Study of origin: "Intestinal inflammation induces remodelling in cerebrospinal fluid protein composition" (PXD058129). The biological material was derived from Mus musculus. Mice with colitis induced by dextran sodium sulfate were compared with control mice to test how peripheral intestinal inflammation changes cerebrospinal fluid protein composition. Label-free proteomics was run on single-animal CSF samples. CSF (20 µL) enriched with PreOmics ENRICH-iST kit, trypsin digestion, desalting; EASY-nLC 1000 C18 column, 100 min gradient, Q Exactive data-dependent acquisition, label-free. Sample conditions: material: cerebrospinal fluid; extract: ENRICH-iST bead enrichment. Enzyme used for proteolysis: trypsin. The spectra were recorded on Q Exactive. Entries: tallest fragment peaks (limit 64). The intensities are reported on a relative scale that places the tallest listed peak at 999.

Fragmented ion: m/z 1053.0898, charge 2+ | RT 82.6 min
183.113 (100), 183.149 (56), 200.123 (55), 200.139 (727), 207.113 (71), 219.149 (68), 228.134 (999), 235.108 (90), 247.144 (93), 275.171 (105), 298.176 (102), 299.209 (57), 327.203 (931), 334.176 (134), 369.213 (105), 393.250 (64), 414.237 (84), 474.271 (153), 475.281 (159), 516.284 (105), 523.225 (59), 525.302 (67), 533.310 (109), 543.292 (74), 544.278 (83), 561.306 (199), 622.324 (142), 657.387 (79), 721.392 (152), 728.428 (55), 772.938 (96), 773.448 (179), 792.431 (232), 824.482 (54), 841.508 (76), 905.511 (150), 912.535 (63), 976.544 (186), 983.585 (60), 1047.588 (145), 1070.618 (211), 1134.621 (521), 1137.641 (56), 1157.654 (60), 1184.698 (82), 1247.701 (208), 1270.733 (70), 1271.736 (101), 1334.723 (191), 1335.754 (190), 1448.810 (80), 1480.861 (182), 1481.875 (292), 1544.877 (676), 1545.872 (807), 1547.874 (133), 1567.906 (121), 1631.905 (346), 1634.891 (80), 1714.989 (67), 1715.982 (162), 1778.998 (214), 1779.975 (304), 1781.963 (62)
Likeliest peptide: NIVFSPLSISAALAVM[Oxidation]SLGAK 99%
Chemical formula: C95H161N23O28S
Error: +2.3 ppm
Cleavages seen: 14 of 20
Order not shown by the fragments: N1-I2, P6-L7, M16-L18, G19-K21
Ions assigned:
183.113 100 none
183.149 56 none
200.123 55 none
200.139 727 a2
207.113 71 int FS-CO
219.149 68 int VF-CO
228.134 999 b2
235.108 90 int FS
247.144 93 int VF
275.171 105 y3
298.176 102 int SPL
299.209 57 a3
327.203 931 b3
334.176 134 int VFS
369.213 105 none
393.250 64 none
414.237 84 none
474.271 153 b4
475.281 159 none
516.284 105 none
523.225 59 none
525.302 67 none
533.310 109 a5
543.292 74 b5-H2O
544.278 83 b5-NH3
561.306 199 b5
622.324 142 y6
657.387 79 none
721.392 152 y7
728.428 55 y8-CH4SO
772.938 96 y16 2+
773.448 179 none
792.431 232 y8
824.482 54 none
841.508 76 none
905.511 150 y9
912.535 63 none
976.544 186 y10
983.585 60 y11-CH4SO
1047.588 145 y11
1070.618 211 y12-CH4SO
1134.621 521 y12
1137.641 56 none
1157.654 60 none
1184.698 82 none
1247.701 208 y13
1270.733 70 y14-CH4SO
1271.736 101 y14-CH4SO isotope
1334.723 191 y14
1335.754 190 none
1448.810 80 none
1480.861 182 none
1481.875 292 none
1544.877 676 y16
1545.872 807 y16 isotope
1547.874 133 none
1567.906 121 y17-CH4SO
1631.905 346 y17
1634.891 80 none
1714.989 67 none
1715.982 162 none
1778.998 214 none
1779.975 304 none
1781.963 62 none